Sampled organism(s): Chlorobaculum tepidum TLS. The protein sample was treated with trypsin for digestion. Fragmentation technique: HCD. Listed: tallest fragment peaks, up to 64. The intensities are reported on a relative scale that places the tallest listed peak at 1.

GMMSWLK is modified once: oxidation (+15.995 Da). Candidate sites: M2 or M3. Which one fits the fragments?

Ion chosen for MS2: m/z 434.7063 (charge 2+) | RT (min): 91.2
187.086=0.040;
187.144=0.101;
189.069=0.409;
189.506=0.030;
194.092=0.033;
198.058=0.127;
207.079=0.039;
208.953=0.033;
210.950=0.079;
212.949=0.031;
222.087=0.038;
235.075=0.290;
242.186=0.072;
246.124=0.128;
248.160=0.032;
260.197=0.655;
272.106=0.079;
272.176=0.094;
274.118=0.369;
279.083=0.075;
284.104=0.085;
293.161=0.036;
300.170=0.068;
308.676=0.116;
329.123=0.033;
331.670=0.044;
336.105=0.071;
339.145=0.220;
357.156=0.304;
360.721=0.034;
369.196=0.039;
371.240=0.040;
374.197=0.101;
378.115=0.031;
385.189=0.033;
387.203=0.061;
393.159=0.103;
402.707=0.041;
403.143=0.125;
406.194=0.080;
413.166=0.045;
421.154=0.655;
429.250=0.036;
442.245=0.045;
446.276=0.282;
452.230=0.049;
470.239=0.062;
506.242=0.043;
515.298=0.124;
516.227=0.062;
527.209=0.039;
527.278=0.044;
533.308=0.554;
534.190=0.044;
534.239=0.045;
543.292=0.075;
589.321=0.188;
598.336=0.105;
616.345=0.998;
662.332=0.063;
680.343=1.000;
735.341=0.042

Answer: M3 (GMM(+15.99)SWLK). A fit to b2 at 189.069 and y5 at 680.343 is obtained with M3 and not with M2.

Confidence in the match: 99%
Matched peaks: 260.197 y2 +LK, 446.276 y3 +W, 533.308 y4 +S, 680.343 y5 +M(+15.99), 406.194 y6^2+ +M, 189.069 b2 +GM, 336.105 b3 +M(+15.99), 242.186 y2-18, 429.250 y3-17, 515.298 y4-18, 616.345 y5-64, 662.332 y5-18, 331.670 y5-18^2+, 374.197 y6-64^2+, 272.106 b3-64, 402.707 prec-64^2+, 387.203 internal-SWL, 403.143 internal-M(+15.99)SW-18, 421.154 internal-M(+15.99)SW, 534.239 internal-M(+15.99)SWL